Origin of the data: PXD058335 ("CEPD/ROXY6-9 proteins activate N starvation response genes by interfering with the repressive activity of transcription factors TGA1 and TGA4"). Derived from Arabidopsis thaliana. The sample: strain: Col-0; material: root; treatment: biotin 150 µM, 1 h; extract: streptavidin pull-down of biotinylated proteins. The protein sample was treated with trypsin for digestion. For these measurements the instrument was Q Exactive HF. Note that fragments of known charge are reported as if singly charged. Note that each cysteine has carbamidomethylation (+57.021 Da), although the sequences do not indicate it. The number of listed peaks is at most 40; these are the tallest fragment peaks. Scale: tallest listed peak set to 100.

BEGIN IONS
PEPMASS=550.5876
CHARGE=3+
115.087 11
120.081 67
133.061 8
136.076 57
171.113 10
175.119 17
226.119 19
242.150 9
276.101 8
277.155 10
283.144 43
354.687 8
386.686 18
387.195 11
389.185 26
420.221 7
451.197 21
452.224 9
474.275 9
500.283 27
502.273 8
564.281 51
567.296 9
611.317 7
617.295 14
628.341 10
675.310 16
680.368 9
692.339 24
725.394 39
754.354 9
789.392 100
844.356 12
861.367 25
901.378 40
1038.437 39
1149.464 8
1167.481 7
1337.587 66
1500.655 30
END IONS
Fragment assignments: y1 = 175.12 | y3 = 451.20 | y4 = 564.28 | y5 = 692.34 | y6 = 789.39 | b2 = 171.11 | b3 = 242.15 | b4 = 389.19 | b5 = 502.27 | b6 = 617.30 | b8 = 861.37 | y3-CH4SO = 387.20 | y4-CH4SO = 500.28 | y5-CH4SO = 628.34 | y5-NH3 = 675.31 | y6-CH4SO = 725.39 | y6-NH3++ = 386.69 | a5 = 474.28 | int. GAM(+15.99) = 276.10
Ranked matches: {"LGAM(+15.99)LDEDPQLM(+15.99)ER": "near certain"}
Modifications: oxidation on M4 and oxidation on M12 | Precursor mass error: -1.6 ppm | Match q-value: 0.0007 | Measured neutral mass: 1648.741 Da